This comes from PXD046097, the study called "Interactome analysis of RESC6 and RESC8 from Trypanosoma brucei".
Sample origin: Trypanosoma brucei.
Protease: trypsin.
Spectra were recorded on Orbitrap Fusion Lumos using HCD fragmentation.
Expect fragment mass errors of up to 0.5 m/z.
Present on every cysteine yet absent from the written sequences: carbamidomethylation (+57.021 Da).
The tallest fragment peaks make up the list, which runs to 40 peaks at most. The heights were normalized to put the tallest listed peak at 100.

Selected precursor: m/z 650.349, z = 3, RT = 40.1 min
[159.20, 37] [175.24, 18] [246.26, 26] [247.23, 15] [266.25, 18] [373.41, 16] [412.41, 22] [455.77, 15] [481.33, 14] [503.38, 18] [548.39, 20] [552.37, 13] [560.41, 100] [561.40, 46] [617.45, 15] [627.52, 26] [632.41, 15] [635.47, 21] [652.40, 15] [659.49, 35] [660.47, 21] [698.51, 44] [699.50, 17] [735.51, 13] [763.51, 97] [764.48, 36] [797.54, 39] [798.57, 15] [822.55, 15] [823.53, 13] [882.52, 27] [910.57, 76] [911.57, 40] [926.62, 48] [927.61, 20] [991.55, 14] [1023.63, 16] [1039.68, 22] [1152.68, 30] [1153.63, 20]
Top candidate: RVEYSQFLEVASQHKK - 99%
Elemental formula: C87H137N25O26 | Monoisotopic mass: 1948.0167 Da | Share of listed intensity explained: 62% | Order not shown by the fragments: R1-Y4, S12-Q13, H14-K16
Peak identities: 412.41 = y3 +HKK, 627.52 = y5 +SQ, 698.51 = y6 +A, 797.54 = y7 +V, 926.62 = y8 +E, 1039.68 = y9 +L, 548.39 = b4, 635.47 = b5 +S, 763.51 = b6 +Q, 910.57 = b7 +F, 455.77 = b7 2+, 1023.63 = b8 +L, 1152.68 = b9 +E, 503.38 = b8-H2O 2+, 735.51 = a6, 882.52 = a7, 617.45 = b5-H2O or b10-H2O 2+, 699.50 = y6 isotope, 764.48 = b6 isotope, 798.57 = y7 isotope, 911.57 = b7 isotope, 927.61 = y8 isotope, 1153.63 = b9 isotope